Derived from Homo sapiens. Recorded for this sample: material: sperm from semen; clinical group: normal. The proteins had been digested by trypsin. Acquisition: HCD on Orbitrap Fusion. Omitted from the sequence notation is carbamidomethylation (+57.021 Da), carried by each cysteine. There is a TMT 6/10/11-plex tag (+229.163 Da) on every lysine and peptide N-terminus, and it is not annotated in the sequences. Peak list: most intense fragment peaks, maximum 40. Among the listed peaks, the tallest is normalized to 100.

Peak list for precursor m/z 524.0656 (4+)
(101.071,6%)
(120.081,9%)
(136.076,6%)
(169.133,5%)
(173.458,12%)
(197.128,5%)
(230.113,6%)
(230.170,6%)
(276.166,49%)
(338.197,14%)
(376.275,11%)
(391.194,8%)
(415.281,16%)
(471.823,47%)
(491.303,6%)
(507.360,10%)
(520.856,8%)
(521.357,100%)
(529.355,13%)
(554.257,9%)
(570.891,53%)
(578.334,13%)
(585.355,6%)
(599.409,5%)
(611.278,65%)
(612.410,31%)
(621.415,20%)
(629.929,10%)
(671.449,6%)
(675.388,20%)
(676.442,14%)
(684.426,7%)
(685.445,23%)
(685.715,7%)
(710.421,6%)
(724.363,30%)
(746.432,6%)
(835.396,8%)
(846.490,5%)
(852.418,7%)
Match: IKELVVTQLGYDTR (0.99)
Calculated mass: 2092.2298 Da | Matched intensity: 73% | Source protein: ATP-dependent 6-phosphofructokinase, platelet type (PFKP, Q01813) | Location: 288-301 | Precursor neutral mass: 2092.233 Da | Residues whose order the peaks leave open: I1-E3, T13-R14
Matched peaks: 101.071: imm(Q) | 136.076: imm(Y) | 230.113: internal-TQ | 230.170: cleaved tag | 276.166: y2 | 391.194: y3 | 415.281: b3 2+ | 471.823: b4 2+ | 521.357: b5 2+ | 554.257: y4 | 570.891: b6 2+ | 611.278: y5 | 612.410: b7-H2O 2+ | 621.415: b7 2+ | 676.442: b8-H2O 2+ | 685.445: b8 2+ | 724.363: y6 | 835.396: y7-NH3 | 852.418: y7